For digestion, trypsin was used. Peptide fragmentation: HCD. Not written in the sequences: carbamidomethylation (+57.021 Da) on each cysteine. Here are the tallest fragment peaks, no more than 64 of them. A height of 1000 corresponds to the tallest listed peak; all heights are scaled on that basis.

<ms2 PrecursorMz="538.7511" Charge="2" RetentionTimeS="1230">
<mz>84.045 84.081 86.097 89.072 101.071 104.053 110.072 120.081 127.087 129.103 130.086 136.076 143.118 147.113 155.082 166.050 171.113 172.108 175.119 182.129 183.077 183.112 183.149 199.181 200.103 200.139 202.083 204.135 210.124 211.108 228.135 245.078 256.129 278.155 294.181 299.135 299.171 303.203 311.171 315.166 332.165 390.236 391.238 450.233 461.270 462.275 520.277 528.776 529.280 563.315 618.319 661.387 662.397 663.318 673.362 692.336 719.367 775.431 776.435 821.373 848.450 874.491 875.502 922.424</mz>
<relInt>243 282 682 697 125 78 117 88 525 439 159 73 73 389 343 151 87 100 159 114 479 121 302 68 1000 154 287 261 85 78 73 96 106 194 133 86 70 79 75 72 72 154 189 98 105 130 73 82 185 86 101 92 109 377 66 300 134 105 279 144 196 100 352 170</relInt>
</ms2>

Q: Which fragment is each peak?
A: 147.11 y1 +K | 278.16 y2 +M | 391.24 y3 +L | 520.28 y4 +E | 692.34 y6 +GD | 821.37 y7 +E | 922.42 y8 +T | 155.08 b2 +GP | 256.13 b3 +T | 129.10 y1-H2O | 130.09 y1-NH3 | 127.09 a2 | 228.14 a3 | 84.05 imm(E-H2O) | 84.08 imm(K-NH3) | 86.10 imm(L/I) | 104.05 imm(M)

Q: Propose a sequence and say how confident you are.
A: GPTEGDELMK
Chance of being right: 0.99
Another precursor seems to contribute: AQVNSLASVGK, 2+, precursor 537.30. Ions: 200.10 b2 | 204.14 y2 | 299.17 b3 | 303.20 y3 | 390.24 y4 | 461.27 y5 | 661.39 y7 | 775.43 y8